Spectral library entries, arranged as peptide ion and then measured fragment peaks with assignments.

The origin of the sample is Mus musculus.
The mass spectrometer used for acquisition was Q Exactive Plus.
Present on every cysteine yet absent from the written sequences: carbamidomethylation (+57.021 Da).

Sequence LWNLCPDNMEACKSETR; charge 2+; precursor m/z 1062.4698
    1825.801=5 = y15 isotope
    1824.774=6 = y15
    1710.699=7 = y14
    1597.640=32 = y13
    1580.636=4 = y13-NH3
    1437.607=100 = y12
    1421.607=5
    1420.570=7 = y12-NH3
    1398.638=4
    1340.576=5 = y11
    1272.117=5
    1251.626=6
    1226.546=6
    1225.521=11 = y10
    1111.511=5
    1054.971=5
    1053.946=7 = precursor-NH3++
    1020.586=6
    1006.452=5
    981.461=4 = y8 isotope
    980.442=9 = y8
    913.901=5
    912.885=10 = y15++
    856.370=7 = y14++ isotope
    855.876=5 = y14++
    851.400=12 = y7
    799.319=11 = y13++
    793.419=10
    780.377=4 = y6
    753.408=5
    719.305=8 = y12++
    687.326=10 = b5
    670.309=5 = b5-NH3
    631.727=4
    620.339=4 = y5
    574.247=5 = int WNLC
    544.328=5
    527.297=19 = b4
    510.297=67
    501.305=5
    499.307=8 = a4
    492.241=10 = y4
    477.250=4
    436.006=4
    414.212=45 = b3
    388.163=10 = int NLC
    301.130=9 = int WN
    300.170=24 = b2
    276.165=8 = y2
    272.174=8 = a2
    241.996=13
    228.134=6 = int NL
    212.021=6
    211.009=13
    210.024=64
    200.139=6 = int NL-CO
    199.180=9
    178.053=46
    176.020=4
    175.118=8 = y1
    169.014=7
    167.019=26
    160.043=4
    159.091=8 = W immonium
Certainty: firm, 99%